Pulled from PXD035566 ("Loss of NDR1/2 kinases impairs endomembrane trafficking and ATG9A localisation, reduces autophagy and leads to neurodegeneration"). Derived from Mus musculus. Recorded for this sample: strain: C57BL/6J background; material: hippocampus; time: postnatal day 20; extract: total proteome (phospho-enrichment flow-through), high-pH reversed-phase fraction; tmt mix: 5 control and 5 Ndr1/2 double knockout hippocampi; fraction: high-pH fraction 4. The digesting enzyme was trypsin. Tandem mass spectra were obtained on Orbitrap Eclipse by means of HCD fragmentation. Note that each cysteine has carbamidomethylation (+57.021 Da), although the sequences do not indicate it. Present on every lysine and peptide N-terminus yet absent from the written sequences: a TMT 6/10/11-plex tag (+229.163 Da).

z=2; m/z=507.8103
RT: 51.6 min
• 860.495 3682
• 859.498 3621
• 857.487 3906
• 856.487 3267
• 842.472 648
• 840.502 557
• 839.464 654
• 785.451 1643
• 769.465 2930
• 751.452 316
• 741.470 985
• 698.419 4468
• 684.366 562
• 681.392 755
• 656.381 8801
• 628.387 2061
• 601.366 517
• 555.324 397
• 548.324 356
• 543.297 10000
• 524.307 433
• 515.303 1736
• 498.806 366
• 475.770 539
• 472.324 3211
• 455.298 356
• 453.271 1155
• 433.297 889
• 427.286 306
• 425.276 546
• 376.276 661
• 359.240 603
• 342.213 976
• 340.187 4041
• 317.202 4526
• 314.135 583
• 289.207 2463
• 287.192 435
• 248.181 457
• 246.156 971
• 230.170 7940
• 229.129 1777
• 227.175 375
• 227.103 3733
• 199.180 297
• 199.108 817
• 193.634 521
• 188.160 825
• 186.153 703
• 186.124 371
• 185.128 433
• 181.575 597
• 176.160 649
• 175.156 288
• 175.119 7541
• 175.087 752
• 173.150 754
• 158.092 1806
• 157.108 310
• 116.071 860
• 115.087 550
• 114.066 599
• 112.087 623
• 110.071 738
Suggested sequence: SPELLAR
Probability correct: 99%
PTMs: only the fixed ones; Chemical formula: C42[13C]4H80N11[15N]O13; Precursor mass error: -1.2 ppm; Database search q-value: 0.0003
Identified fragments: b3 at 543.297, b4 at 656.381, tag ion at 230.170, y1 at 175.119, b1 at 317.202, y6 at 698.419, PEL internal at 340.187, PE internal at 227.103, y4 at 472.324, b5 at 769.465, a1 at 289.207, a4 at 628.387, y1-NH3 at 158.092, y2-NH3 at 229.129, a3 at 515.303, PELL internal at 453.271, a5 at 741.470, y3-NH3 at 342.213, y2 at 246.156, PE-CO internal at 199.108, y6-NH3 at 681.392, imm. R-NH3 at 112.087, y3 at 359.240, b6 at 840.502, y5 at 601.366, PELLA internal at 524.307, LA internal at 185.128, LL internal at 227.175, prec-H2O^2 at 498.806, y4-NH3 at 455.298, b5-H2O at 751.452, y1-H2O at 157.108, LL-CO internal at 199.180